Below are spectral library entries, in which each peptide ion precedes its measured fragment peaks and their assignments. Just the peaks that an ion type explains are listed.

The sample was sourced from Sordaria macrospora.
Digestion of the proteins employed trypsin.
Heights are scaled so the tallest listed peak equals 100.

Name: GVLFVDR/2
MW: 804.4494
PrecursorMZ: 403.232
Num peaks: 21
72.081 22 imm V
86.097 100 imm L/I
112.087 2 imm R-NH3
120.081 16 imm F
129.102 96 a(2)
157.097 39 b(2)
175.119 44 y(1)
219.149 5 internal-FV-CO
233.164 24 internal-LF-CO
247.144 2 internal-FV
261.159 10 internal-LF
270.181 8 b(3)
273.119 6 y(2)-NH3
290.146 8 y(2)
325.187 3 y(5)++
372.188 4 y(3)-NH3
389.213 52 y(3)
394.227 2 prec-H2O++
519.258 4 y(4)-NH3
536.282 76 y(4)
649.365 38 y(5)
Assignment confidence: firm

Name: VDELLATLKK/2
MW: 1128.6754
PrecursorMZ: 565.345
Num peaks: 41
84.081 16 imm K-NH3
86.097 24 imm L/I
102.055 10 imm E
129.102 50 y(1)-H2O
130.087 12 y(1)-NH3
147.113 25 y(1)
187.108 45 a(2)
197.129 3 internal-TL-H2O
215.102 98 b(2)
215.139 7 internal-TL
217.081 7 internal-DE-CO
242.186 12 internal-LK
243.133 11 internal-EL
245.077 28 internal-DE
257.197 6 y(2)-H2O
268.165 8 internal-LAT-H2O
275.207 22 y(2)
286.175 9 internal-LAT
316.150 6 a(3)
326.133 3 b(3)-H2O
338.209 3 internal-ELL-H2O
344.145 69 b(3)
356.220 3 internal-ELL
358.161 27 internal-DEL
388.290 11 y(3)
399.257 6 internal-LLAT
429.233 6 a(4)
449.294 17 y(8)-H2O++
457.229 22 b(4)
471.244 10 internal-DELL
489.338 31 y(4)
515.811 13 y(9)++
542.368 3 y(5)-H2O
560.377 73 y(5)
655.445 3 y(6)-H2O
673.461 100 y(6)
724.383 3 b(7)-H2O
786.545 53 y(7)
897.568 8 y(8)-H2O
915.585 67 y(8)
1030.608 58 y(9)
Assignment confidence: firm

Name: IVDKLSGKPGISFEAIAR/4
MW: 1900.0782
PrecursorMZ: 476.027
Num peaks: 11
158.093 12 y(1)-NH3
175.119 45 y(1)
185.165 44 a(2)
213.160 15 b(2)
246.156 46 y(2)
359.240 50 y(3)
430.276 100 y(4)
541.308 22 y(5)-H2O
559.319 52 y(5)
793.415 15 y(7)
1060.585 31 y(10)
Assignment confidence: firm

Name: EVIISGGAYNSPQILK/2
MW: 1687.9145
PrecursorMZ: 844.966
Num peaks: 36
129.102 8 y(1)-H2O
130.086 7 y(1)-NH3
136.076 3 imm Y
147.113 9 y(1)
185.164 2 internal-VI-CO
199.180 17 internal-II-CO
201.123 43 a(2)
202.083 3 internal-NS
211.108 8 b(2)-H2O
213.160 3 internal-VI
226.119 5 internal-PQ
227.176 8 internal-II
229.118 100 b(2)
260.197 8 y(2)
273.120 6 internal-SGGA
314.208 7 a(3)
324.191 19 b(3)-H2O
339.203 6 internal-PQI
342.202 69 b(3)
373.281 4 y(3)
426.233 3 internal-SPQI
437.274 3 b(4)-H2O
452.285 3 internal-PQIL
455.288 8 b(4)
598.391 47 y(5)
685.427 18 y(6)
799.469 25 y(7)
962.536 29 y(8)
1033.571 12 y(9)
1090.585 12 y(10)
1147.613 51 y(11)
1217.622 10 y(12)-NH3
1234.640 97 y(12)
1235.643 97 y(12) isotope
1330.687 3 y(13)-NH3
1347.720 13 y(13)
Assignment confidence: firm